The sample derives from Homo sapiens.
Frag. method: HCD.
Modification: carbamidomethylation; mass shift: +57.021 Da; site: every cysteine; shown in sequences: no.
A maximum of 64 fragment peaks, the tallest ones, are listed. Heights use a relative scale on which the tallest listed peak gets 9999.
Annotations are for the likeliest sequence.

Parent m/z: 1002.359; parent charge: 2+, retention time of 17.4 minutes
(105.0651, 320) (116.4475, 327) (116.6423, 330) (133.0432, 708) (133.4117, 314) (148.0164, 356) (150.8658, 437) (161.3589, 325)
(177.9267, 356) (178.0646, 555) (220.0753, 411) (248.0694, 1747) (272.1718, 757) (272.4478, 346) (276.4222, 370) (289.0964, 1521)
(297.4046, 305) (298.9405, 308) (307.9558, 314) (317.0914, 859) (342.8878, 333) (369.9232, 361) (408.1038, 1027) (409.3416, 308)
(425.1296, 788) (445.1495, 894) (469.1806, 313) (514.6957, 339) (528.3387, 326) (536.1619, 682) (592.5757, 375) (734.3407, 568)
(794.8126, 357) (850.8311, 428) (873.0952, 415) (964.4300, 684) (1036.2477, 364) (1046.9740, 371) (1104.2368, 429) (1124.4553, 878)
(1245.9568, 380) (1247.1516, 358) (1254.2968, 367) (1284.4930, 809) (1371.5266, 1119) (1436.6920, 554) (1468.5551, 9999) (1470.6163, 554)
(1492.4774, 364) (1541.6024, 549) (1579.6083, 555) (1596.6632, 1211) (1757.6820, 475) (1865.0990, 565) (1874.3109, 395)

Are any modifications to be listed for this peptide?
Negative.

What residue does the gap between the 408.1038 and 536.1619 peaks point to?
The gap equals 128.0581 and corresponds to glutamine (Q), which has a residue mass of 128.0586.

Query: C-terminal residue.
Arginine [R].

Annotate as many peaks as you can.
y2+ at 272.17; y6+ at 734.34; y8+ at 964.43; y9+ at 1124.46; y10+ at 1284.49; y11+ at 1371.53; y12+ at 1468.56; y13+ at 1596.66; b2+ at 248.07; b3+ at 408.10; b4+ at 536.16; y13-NH3+ at 1579.61; a2+ at 220.08; int CQ at 289.10; immonium C(cam) at 133.04

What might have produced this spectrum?
SCCQPSCCETSSCQPR
Chance of being right: 0.99

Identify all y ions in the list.
y2, y6, y8, y9, y10, y11, y12 and y13.

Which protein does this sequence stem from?
Keratin-associated protein 1-1 (KRTAP1-1, Q07627), residues 23 to 38.

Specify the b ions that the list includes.
b2, b3 and b4.